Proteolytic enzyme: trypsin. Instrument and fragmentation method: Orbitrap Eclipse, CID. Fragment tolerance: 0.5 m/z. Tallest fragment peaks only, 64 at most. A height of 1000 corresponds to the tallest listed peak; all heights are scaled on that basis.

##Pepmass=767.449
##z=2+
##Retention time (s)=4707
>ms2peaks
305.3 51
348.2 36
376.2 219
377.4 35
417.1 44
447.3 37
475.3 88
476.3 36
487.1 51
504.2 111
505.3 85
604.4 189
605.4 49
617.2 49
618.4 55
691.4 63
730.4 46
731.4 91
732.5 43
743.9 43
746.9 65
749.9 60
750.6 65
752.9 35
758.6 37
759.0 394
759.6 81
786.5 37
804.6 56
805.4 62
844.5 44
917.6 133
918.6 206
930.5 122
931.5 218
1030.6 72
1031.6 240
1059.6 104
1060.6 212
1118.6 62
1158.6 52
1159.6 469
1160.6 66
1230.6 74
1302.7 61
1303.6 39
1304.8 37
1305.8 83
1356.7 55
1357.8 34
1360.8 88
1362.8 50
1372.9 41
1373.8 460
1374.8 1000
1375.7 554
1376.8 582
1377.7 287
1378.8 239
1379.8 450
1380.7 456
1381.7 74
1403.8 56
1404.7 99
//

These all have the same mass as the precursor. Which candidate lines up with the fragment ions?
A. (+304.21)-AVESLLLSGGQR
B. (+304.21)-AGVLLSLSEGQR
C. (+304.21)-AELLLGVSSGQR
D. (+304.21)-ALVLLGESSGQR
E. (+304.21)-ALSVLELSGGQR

A, that is, (+304.21)-AVESLLLSGGQR. Looking at matched b and y ions, we get 14 for A, 3 for B, 7 for C, 4 for D and 7 for E.

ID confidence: 0.99
Peak assignments:
348.2,a1
376.2,b1
377.4,b1+i
417.1,y4
447.3,a2
475.3,b2
476.3,b2+i
487.1,y5-NH3
504.2,y5
604.4,b3
605.4,b3+i
691.4,b4
730.4,y7
758.6,prec-H2O²⁺
786.5,b5-H2O
917.6,b6
930.5,y9
1030.6,b7
1059.6,y10
1158.6,y11